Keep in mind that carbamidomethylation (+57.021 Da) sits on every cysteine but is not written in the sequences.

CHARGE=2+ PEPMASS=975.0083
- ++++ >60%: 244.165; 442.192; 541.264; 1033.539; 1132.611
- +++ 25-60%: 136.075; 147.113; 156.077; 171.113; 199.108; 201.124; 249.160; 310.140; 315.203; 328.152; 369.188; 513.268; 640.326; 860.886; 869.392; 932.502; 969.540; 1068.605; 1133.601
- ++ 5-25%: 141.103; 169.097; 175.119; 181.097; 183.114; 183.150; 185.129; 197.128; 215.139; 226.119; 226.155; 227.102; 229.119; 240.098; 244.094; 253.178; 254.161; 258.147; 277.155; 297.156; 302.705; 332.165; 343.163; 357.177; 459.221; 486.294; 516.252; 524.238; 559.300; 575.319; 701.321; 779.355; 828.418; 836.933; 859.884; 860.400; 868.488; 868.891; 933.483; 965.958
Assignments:
- y1 +K, 147.113
- y2 +P, 244.165
- y3 +A, 315.203
- y5 +M[+15.9949]I, 575.319
- y9, 932.502
- y10 +T, 1033.539
- y11 +V, 1132.611
- y16++, 836.933
- b2 +LY, 277.155
- y2-H2O, 226.155
- y9-CH4SO, 868.488
- y10-CH4SO, 969.540
- y11-CH4SO, 1068.605
- y16-NH3++, 828.418
- b6-NH3, 701.321
- a2, 249.160
- int. VTG, 258.147
- int. PTE-H2O, 310.140
- int. PTE, 328.152
- int. M[+15.9949]IA, 332.165
- int. ENV, 343.163
- int. PTEN, 442.192
- int. PTENV, 541.264
- int. PTENVV, 640.326
- imm Y, 136.075
Best match: LYPTENVVTGNSVM[+15.9949]IAPK
Assignment confidence: 90%
Precursor error: +2.3 ppm
Matched intensity: 53%
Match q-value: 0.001
Protein match: Uncharacterized protein (B0205.10, O61747)
Position in protein: 197-214
Observed mass: 1948.002 Da
Order not shown by the fragments: L1-Y2, P3-V7, G10-V13, M14-I15

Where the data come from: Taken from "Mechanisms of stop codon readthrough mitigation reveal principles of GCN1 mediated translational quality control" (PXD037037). The study's record names Caenorhabditis elegans and Homo sapiens. Digestion of the proteins employed trypsin. These are HCD spectra acquired on Q Exactive HF.